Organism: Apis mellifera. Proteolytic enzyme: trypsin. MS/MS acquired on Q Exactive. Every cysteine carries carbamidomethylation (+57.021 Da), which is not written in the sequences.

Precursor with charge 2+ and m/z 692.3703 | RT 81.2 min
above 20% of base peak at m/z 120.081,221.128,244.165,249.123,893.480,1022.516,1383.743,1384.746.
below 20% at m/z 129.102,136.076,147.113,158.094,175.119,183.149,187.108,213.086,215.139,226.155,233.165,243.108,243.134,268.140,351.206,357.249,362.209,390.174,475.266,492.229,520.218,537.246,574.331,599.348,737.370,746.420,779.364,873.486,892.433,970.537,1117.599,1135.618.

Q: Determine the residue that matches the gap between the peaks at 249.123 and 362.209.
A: Gap of 113.086 observed, consistent with residue mass 113.084 for leucine or isoleucine (L/I).

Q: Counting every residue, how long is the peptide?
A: 12 amino acid residues.

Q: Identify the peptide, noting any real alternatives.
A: {"TFIEFFGGQIPK": "99%"}

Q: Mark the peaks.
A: y1 = 147.113 | y2 = 244.165 | y3 = 357.249 | y6 = 599.348 | y7 = 746.420 | y8 = 893.480 | y9 = 1022.516 | y10 = 1135.618 | b2 = 249.123 | b3 = 362.209 | y1-H2O = 129.102 | y2-H2O = 226.155 | y10-H2O = 1117.599 | a2 = 221.128 | int IE-CO = 215.139 | int GGQ = 243.108 | int IE = 243.134 | int FGGQ = 390.174 | imm(F) = 120.081

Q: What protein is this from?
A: STI1 domain-containing protein (LOC411171, A0A7M7IFD9), residues 37 to 48.

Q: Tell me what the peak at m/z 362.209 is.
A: The ion observed at m/z 362.209 is b3. It represents the first 3 residues (TFI), charge 1+.

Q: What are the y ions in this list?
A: y1, y2, y3, y6, y7, y8, y9 and y10.

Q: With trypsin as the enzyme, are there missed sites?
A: Missed sites: 0.